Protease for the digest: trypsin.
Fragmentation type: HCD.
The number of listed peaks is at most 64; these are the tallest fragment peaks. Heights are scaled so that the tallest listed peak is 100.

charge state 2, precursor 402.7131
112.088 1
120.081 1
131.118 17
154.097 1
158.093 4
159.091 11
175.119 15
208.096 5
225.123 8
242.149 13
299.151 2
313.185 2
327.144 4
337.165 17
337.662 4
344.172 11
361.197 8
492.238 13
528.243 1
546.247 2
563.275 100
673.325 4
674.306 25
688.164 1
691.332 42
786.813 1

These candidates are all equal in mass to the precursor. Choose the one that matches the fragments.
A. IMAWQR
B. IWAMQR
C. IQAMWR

Chosen: C (IQAMWR). Counting the matched b and y ions gives 2 for A, 2 for B and 7 for C.

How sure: confident
Matched peaks: {"y4": 563.275, "y5": 691.332, "y5-NH3": 674.306, "y1": 175.119, "y3": 492.238, "b2": 242.149, "y2-NH3": 344.172, "imm W": 159.091, "y2": 361.197, "b2-NH3": 225.123, "y1-NH3": 158.093, "y4-NH3": 546.247, "b3": 313.185, "imm R-NH3": 112.088}